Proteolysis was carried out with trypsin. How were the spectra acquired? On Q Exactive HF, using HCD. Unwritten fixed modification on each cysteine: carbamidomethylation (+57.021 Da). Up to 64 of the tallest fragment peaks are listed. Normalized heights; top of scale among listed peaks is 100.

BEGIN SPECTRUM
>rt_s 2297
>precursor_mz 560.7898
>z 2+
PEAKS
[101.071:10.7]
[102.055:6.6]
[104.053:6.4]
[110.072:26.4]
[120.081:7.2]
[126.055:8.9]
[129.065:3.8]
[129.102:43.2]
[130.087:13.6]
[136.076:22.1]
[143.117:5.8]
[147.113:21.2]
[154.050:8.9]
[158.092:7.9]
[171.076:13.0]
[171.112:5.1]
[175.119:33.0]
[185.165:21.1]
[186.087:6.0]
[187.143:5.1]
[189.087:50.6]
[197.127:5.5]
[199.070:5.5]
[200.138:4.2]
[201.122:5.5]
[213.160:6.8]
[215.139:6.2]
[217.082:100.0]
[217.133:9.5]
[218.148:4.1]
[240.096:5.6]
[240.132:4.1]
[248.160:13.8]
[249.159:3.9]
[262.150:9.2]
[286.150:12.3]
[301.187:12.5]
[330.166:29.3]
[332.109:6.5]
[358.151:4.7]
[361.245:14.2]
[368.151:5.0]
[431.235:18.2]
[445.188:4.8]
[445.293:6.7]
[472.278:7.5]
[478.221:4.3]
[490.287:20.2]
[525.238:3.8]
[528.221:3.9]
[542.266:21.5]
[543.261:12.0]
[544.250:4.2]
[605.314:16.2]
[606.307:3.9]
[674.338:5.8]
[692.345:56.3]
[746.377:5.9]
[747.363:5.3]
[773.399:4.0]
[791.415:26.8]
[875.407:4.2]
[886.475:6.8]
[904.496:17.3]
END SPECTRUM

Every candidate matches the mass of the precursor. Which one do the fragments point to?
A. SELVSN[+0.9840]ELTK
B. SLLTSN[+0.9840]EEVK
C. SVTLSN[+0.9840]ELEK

Answer A: SELVSN[+0.9840]ELTK. Matches among the b and y ions: 10 for A, 3 for B and 1 for C.

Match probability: 0.99
Marked peaks:
102.055 imm. E
129.102 y1-H2O
130.087 y1-NH3
147.113 y1
185.165 internal LV-CO
187.143 internal LT-CO
189.087 a2
197.127 internal LT-H2O
199.070 b2-H2O
213.160 internal LV
215.139 internal LT
217.082 b2
248.160 y2
330.166 b3
332.109 internal SN[+0.9840]E
361.245 y3
472.278 y4-H2O
490.287 y4
605.314 y5
674.338 y6-H2O
692.345 y6
773.399 y7-H2O
791.415 y7
904.496 y8